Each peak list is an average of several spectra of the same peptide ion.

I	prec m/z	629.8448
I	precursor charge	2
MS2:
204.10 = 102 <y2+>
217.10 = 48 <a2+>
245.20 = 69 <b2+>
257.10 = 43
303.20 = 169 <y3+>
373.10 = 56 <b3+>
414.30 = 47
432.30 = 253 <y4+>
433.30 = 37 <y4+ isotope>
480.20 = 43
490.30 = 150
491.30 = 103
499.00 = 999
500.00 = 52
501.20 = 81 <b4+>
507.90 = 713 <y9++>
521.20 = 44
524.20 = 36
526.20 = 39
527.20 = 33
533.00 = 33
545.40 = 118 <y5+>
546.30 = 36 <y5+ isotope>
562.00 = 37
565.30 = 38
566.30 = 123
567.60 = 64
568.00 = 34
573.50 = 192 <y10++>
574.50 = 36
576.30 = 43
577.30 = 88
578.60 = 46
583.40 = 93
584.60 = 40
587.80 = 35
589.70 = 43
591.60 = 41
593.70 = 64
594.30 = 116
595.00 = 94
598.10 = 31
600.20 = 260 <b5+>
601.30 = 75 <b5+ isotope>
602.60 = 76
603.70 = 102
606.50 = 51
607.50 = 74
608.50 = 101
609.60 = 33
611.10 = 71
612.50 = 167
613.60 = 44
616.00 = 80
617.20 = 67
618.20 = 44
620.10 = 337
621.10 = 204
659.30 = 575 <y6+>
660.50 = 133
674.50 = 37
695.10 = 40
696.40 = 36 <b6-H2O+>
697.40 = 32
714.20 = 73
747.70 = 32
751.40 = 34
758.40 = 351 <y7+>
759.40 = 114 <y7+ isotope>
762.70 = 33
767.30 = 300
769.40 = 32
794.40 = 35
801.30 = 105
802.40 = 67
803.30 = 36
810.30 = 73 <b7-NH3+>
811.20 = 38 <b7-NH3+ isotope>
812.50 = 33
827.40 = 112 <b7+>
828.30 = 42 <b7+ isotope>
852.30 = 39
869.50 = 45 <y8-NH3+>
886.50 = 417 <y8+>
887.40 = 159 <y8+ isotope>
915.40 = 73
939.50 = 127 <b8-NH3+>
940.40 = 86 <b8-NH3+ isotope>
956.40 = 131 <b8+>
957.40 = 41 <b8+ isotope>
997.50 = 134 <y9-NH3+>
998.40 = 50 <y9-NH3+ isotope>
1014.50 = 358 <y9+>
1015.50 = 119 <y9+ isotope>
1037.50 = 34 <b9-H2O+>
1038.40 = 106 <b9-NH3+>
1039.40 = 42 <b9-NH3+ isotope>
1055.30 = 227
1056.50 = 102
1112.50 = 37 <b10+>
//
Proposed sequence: LMQQVNLEVGK, 99%
Modified residues: none
Matched intensity: 49%
Stretches of unproven order: none

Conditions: The sample is from Rattus norvegicus. The technique used to fragment the peptides was CID. Low-resolution MS/MS; allow 0.5 m/z on fragment masses.